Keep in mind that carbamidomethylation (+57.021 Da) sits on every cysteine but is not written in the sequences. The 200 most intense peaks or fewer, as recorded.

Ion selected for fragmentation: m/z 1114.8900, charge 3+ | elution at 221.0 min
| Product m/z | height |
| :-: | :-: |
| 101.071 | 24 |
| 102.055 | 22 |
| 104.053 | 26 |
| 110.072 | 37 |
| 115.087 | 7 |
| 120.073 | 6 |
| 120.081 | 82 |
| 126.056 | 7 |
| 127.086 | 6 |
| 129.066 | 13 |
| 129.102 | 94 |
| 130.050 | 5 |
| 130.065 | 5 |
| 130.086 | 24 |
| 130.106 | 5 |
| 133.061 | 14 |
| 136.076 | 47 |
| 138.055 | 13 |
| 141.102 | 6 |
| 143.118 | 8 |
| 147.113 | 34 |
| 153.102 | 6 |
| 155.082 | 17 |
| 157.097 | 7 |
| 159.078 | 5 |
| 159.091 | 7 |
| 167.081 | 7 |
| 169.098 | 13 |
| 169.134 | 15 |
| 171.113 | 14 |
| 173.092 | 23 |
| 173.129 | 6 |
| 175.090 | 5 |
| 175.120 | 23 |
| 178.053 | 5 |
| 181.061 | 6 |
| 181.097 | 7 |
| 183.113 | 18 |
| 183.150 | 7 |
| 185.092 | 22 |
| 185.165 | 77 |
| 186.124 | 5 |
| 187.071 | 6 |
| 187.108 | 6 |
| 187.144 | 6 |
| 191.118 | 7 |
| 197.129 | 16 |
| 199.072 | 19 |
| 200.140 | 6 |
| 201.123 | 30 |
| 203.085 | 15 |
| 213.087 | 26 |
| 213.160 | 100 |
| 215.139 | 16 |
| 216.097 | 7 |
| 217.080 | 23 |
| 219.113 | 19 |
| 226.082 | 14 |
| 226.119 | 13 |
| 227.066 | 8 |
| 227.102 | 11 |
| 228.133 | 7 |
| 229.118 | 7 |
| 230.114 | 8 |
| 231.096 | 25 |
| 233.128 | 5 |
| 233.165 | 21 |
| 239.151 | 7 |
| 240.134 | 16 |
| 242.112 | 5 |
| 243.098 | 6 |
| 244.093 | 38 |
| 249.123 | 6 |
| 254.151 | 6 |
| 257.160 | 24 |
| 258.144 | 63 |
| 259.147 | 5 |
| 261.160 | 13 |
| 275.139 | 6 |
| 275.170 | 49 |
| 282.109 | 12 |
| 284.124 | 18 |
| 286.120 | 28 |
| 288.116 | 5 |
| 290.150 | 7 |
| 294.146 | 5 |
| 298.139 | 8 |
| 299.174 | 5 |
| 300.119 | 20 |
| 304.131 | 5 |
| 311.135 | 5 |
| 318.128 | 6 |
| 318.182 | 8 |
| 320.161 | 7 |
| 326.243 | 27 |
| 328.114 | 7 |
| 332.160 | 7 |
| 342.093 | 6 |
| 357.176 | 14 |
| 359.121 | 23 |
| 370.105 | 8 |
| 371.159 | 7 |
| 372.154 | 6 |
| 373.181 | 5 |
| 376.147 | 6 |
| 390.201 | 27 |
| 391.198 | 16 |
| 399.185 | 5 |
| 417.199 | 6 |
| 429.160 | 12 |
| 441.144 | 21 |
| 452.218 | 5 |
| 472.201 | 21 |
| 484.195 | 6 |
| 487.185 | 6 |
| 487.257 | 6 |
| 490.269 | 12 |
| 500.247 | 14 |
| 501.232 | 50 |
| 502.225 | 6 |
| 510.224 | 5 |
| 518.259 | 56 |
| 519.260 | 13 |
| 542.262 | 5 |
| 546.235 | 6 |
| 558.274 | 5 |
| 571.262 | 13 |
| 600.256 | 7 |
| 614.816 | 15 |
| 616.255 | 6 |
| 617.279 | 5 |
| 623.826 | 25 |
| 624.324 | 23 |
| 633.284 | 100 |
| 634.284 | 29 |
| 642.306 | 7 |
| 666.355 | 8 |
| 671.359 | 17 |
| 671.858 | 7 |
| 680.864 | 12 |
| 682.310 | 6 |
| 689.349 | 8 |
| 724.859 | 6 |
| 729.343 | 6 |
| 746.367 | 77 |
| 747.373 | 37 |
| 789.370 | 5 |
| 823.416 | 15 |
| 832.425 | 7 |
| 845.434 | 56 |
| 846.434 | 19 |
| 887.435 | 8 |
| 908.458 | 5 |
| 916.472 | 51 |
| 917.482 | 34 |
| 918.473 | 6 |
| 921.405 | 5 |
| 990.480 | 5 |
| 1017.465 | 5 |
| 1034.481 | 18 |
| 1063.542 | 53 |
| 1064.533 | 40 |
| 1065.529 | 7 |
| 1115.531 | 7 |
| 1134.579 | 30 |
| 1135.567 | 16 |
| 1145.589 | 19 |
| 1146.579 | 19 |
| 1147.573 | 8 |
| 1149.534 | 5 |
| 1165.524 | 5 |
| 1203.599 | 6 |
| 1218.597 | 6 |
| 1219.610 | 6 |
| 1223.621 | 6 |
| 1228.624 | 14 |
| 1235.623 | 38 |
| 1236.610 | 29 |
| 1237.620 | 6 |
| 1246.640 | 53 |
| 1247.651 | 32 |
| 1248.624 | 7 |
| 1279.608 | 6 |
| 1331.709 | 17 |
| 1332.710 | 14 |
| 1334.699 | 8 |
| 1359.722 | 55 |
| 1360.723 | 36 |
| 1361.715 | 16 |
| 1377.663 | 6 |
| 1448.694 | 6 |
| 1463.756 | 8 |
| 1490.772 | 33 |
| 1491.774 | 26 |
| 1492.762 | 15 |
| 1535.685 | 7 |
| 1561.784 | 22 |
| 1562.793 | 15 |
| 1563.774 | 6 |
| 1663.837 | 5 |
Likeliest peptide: IVIFTQGRDDTIMATESEVTAFAVLDQDQK picked at isotope +1 [highly likely]
PTMs: none
Theoretical neutral mass: 3340.6497 Da
Intensity explained: 71%
Bond coverage: 20 of 29
Protein: Adenosine kinase (ADK, P55263)
Neutral mass: 3341.648 Da (M+1 peak)
Assignments: y1 +K 147.113, y2 +Q 275.170, y3 +D 390.201, y4 +Q 518.259, y5 +D 633.284, y6 +L 746.367, y7 +V 845.434, y8 +A 916.472, y9 +F 1063.542, y10 +A 1134.579, y11 +T 1235.623, y12 +V 1334.699, y13 +E 1463.756, b2 +IV 213.160, b3 +I 326.243, b10 1145.589, b11 +T 1246.640, b11^2 623.826, b12 +I 1359.722, b13 +M 1490.772, b14 +A 1561.784, y1-H2O 129.102, y1-NH3 130.086, y2-H2O 257.160, y2-NH3 258.144, y4-H2O 500.247, y4-NH3 501.232, y5-NH3 616.255, y6-NH3 729.343, y11-NH3 1218.597, b11-H2O 1228.624, b11-H2O^2 614.816, b12-H2O^2 671.359, b15-NH3^2 823.416, b16-H2O^2 887.435, a2 185.165, internal-AV-CO 143.118, internal-AT-H2O 155.082, internal-AV 171.113, internal-AT 173.092, internal-VT-CO 173.129, internal-MA-CO 175.090, internal-VT-H2O 183.113, internal-TI-CO 187.144, internal-AF-CO 191.118, internal-TI-H2O 197.129, internal-DT-H2O 199.072, internal-VT 201.123, internal-MA 203.085, internal-TE-H2O 213.087, internal-TI 215.139, internal-DQ-CO 216.097, internal-DT 217.080, internal-AF 219.113, internal-EV 229.118, internal-TQ 230.114, internal-TE 231.096, internal-IF-CO 233.165, internal-DQ 244.093, internal-FT 249.123, internal-IF 261.160, internal-MAT-H2O 286.120, internal-AFA 290.150, internal-TES-H2O 300.119, internal-MAT 304.131, internal-TES 318.128, internal-FAV 318.182, internal-TAF 320.161, internal-LDQ 357.176, internal-DQD 359.121, internal-QDQ 372.154, internal-TAFA 391.198, internal-SEVT 417.199, internal-LDQD 472.201, internal-IFTQ 490.269, Imm-Q 101.071, Imm-E 102.055, Imm-M 104.053, Imm-F 120.081, y2-NH3 isotope 259.147, y4 isotope 519.260, b11^2 isotope 624.324, y5 isotope 634.284, b12-H2O^2 isotope 671.858, y6 isotope 747.373, y7 isotope 846.434, y8 isotope 917.482, y11-NH3 isotope 1219.610, b11 isotope 1247.651, b12 isotope 1360.723, b12 2nd isotope 1361.715, b13 isotope 1491.774, b14 isotope 1562.793

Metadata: The sample was prepared from Homo sapiens. Sample conditions: material: peripheral blood mononuclear cells; treatment: untreated control; extract: cytoplasmic proteins; method: LC-MS/MS, Q Exactive. Digestion: trypsin. Fragmentation was done with HCD.